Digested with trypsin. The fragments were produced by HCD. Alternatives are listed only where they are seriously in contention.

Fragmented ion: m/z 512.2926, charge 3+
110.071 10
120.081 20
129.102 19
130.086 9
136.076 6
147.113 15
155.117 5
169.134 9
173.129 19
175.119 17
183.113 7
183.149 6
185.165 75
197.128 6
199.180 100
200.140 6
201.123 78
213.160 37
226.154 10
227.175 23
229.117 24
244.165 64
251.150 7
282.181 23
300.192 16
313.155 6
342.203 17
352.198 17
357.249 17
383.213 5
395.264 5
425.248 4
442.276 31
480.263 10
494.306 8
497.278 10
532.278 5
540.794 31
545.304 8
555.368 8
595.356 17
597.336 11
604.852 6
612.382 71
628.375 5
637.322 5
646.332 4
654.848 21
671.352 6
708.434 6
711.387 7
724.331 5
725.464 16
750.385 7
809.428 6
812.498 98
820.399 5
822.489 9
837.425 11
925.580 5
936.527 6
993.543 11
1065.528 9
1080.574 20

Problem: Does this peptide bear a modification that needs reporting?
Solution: No modification to report.

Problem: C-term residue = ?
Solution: Lysine [K].

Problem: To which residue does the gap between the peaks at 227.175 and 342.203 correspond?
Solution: Gap 115.028: aspartate (D), residue mass 115.027.

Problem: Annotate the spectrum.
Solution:
mz,ion
147.113,y1
244.165,y2
357.249,y3
494.306,y4
595.356,y5
708.434,y6
822.489,y7
936.527,y8
993.543,y9
497.278,y9^2+
1080.574,y10
540.794,y10^2+
597.336,y11^2+
654.848,y12^2+
711.387,y13^2+
227.175,b2
342.203,b3
129.102,y1-H2O
130.086,y1-NH3
226.154,y2-H2O
532.278,y10-NH3^2+
646.332,y12-NH3^2+
199.180,a2
352.198,internal-LTH
110.071,H immonium

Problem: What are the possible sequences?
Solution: LLDLSGNNLTHLPK [confident]

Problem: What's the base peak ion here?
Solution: Peak m/z 199.180 -> a2: the first 2 residues (LL), charge 1+, minus CO.

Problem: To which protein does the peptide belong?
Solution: Platelet glycoprotein V (GP5, P40197), residues 174 to 187.

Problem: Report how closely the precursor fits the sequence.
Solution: The theoretical value, m/z 512.2911, yields a relative error of +2.9 ppm.

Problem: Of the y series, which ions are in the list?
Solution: y1, y2, y3, y4, y5, y6, y7, y8, y9, y10, y11, y12 and y13.